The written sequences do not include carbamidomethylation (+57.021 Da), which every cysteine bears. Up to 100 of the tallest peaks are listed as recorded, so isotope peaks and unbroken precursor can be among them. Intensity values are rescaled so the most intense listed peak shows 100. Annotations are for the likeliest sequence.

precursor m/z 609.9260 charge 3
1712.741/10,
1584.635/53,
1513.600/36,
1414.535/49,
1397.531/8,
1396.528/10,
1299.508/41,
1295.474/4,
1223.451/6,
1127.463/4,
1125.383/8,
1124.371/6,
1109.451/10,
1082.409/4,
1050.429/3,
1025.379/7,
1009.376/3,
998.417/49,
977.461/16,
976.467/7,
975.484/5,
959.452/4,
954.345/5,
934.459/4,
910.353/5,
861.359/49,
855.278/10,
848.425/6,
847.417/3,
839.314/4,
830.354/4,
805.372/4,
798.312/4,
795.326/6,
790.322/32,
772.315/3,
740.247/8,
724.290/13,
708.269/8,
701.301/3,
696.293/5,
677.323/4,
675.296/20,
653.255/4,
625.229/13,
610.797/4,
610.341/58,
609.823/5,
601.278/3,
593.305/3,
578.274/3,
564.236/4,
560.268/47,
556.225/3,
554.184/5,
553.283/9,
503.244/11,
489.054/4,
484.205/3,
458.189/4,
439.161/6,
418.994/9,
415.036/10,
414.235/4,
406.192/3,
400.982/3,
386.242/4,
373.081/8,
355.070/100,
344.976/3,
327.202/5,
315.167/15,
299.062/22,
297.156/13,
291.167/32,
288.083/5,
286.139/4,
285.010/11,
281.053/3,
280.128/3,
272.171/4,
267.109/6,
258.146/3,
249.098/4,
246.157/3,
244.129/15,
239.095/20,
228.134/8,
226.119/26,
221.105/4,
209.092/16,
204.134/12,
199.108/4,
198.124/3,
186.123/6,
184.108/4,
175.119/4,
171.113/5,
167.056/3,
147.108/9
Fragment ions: nothing assigned
Possible sequences: unassigned
Neutral mass: 1826.756 Da

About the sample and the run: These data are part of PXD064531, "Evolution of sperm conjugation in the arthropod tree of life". Recorded for this sample: organism: Cuerna striata; material: spermatostyles (pooled from several males); extract: SDS-PAGE gel slice, in-gel tryptic digest; fraction: gel slice 3. Proteolysis: trypsin. The mass spectrometer was Orbitrap Fusion Lumos.